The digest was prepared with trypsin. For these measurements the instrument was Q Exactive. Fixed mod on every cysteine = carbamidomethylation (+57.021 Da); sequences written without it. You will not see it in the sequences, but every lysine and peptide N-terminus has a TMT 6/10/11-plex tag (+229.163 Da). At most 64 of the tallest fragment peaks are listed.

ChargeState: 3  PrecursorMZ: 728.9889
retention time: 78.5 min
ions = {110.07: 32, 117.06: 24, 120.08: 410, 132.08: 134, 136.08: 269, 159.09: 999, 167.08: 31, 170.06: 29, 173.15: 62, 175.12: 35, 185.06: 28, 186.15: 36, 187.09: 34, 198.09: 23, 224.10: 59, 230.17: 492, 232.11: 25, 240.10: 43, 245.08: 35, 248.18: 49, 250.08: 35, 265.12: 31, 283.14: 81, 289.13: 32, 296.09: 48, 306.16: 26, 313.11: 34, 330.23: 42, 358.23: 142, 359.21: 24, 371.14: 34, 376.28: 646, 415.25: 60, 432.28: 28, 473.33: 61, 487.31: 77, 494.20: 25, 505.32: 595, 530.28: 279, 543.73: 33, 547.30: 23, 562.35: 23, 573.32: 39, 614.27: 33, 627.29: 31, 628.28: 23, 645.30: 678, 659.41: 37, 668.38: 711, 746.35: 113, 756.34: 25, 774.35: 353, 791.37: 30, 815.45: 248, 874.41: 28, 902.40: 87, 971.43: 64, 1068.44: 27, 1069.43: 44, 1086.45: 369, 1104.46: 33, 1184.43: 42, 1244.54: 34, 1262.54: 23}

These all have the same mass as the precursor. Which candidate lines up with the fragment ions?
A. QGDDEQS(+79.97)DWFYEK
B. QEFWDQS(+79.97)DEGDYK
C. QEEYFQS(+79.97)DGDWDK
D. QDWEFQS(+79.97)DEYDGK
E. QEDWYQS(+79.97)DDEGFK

A

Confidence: very strong, 99%
Peak labels:
* 120.08 = immonium F
* 136.08 = immonium Y
* 159.09 = immonium W
* 230.17 = tag ion
* 245.08 = internal DE
* 330.23 = a(1)
* 358.23 = b(1)
* 376.28 = y(1)
* 415.25 = b(2)
* 487.31 = y(2)-H2O
* 505.32 = y(2)
* 530.28 = b(3)
* 627.29 = b(4)-H2O
* 628.28 = b(4)-NH3
* 645.30 = b(4)
* 668.38 = y(3)
* 746.35 = a(5)
* 756.34 = b(5)-H2O
* 774.35 = b(5)
* 815.45 = y(4)
* 874.41 = a(6)
* 902.40 = b(6)
* 971.43 = b(7)-H3PO4
* 1086.45 = b(8)-H3PO4
* 1184.43 = b(8)